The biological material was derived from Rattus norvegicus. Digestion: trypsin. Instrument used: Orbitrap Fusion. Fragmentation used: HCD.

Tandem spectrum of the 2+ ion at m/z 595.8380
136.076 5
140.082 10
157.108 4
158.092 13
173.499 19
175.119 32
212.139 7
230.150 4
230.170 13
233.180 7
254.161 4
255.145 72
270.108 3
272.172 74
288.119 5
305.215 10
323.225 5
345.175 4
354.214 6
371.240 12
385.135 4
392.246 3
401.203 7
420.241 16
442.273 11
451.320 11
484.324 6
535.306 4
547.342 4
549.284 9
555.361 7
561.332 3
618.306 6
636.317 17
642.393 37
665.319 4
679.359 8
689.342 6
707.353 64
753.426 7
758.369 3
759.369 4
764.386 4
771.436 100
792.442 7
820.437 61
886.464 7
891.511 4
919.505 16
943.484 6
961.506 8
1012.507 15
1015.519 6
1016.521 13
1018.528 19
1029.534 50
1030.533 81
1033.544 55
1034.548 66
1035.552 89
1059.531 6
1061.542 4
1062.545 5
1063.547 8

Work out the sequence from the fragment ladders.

Precursor (2+) at m/z 595.8380: neutral mass 1189.661 Da.

y-ion series, C-terminus onward, starting at 19.018 (water plus a proton):
y1 175.119: +156.101 = R
y2 272.172: +97.053 = P
y3 371.240: +99.068 = V
y4 484.324: +113.084 = L/I
y5 555.361: +71.037 = A
y6 642.393: +87.032 = S
y7 771.436: +129.043 = E
The gap from the last y ion to the whole peptide (MH+) is 419.23, which corresponds to D with the terminal +304.21

Take a proton (1.007) as the start and read the b series from the N-terminus:
b1 420.241: +419.234 = D with the terminal +304.21
b2 549.284: +129.043 = E
b3 636.317: +87.033 = S
b4 707.353: +71.036 = A
b5 820.437: +113.084 = L/I
b6 919.505: +99.068 = V
MH+ - H2O - last b ion: 253.15 = a gap that fits P + R (order open)

The matching sequence is [+304.2071]-DESALVPR, which has a calculated mass of 1189.663 Da. These steps cannot tell L from I.

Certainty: confident
Fragment ions:
ion	m/z
y1-H2O	157.108
y1-NH3	158.092
y1	175.119
y2-H2O	254.161
y2-NH3	255.145
internal ESA-H2O	270.108
y2	272.172
internal ESA	288.119
whole tag	305.215
y3-NH3	354.214
y3	371.240
a1	392.246
internal ESAL	401.203
b1	420.241
y4	484.324
b2	549.284
y5	555.361
b3-H2O	618.306
b3	636.317
y6	642.393
a4	679.359
b4-H2O	689.342
b4	707.353
y7-H2O	753.426
y7	771.436
a5	792.442
b5	820.437
a6	891.511
b6	919.505